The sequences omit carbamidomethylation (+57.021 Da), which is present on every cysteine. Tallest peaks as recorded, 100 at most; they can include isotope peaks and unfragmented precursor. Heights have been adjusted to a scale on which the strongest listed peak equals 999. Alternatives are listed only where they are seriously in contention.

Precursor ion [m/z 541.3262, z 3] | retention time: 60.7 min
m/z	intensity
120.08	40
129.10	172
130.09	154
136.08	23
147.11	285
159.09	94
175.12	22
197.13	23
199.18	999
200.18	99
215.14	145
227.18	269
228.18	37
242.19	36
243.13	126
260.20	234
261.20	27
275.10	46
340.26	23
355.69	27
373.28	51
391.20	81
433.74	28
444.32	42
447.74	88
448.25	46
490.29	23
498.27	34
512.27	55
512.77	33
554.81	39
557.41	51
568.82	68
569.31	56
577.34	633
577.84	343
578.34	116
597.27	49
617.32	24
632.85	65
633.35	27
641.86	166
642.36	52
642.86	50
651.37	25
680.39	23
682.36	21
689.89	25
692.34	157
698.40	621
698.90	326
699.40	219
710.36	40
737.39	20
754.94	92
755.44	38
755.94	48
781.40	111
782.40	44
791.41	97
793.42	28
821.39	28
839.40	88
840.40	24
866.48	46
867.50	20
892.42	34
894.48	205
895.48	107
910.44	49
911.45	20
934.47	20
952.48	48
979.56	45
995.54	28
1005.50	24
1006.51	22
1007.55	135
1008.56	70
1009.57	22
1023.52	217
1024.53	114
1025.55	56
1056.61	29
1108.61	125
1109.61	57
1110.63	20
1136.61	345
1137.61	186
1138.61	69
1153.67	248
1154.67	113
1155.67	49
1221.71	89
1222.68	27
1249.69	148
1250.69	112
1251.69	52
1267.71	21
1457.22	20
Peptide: LILEPNNRDIALLK
Confidence: 0.99
Formula: C73H128N20O21
Calculated mass: 1620.9563 Da
Error: +0.3 ppm
Share of listed intensity explained: 63%
Backbone bonds with an ion: 10 of 13
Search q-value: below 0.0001
Taxon: Mus musculus
Precursor neutral mass: 1620.957 Da
Residues the ladder does not order: N6-D9
Matched peaks: {"199.18": "a2", "577.34": "y10^2", "698.40": "y12^2", "577.84": "y10^2 isotope", "698.90": "y12^2 isotope", "147.11": "y1", "227.18": "b2", "1153.67": "y10", "260.20": "y2", "699.40": "y12^2 2nd isotope", "129.10": "y1-18", "641.86": "y11^2", "130.09": "y1-17", "1249.69": "b11", "215.14": "internal LE-28", "243.13": "internal LE", "578.34": "y10^2 2nd isotope", "1154.67": "y10 isotope", "1250.69": "b11 isotope", "200.18": "a2 isotope", "754.94": "y13^2", "632.85": "y11-18^2", "642.36": "y11^2 isotope", "1251.69": "b11 2nd isotope", "557.41": "y5", "373.28": "y3", "642.86": "y11^2 2nd isotope", "597.27": "internal PNNRD", "1155.67": "y10 2nd isotope", "755.94": "y13^2 2nd isotope", "444.32": "y4", "710.36": "internal PNNRDI", "755.44": "y13^2 isotope", "228.18": "b2 isotope", "242.19": "y2-18", "1056.61": "y9", "633.35": "y11-18^2 isotope", "261.20": "y2 isotope", "689.89": "y12-17^2", "340.26": "b3"}

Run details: The biological source of the sample is Mus musculus. Conditions of this sample: strain: CD-1 IGS. Digest: trypsin. Instrument | Orbitrap Fusion.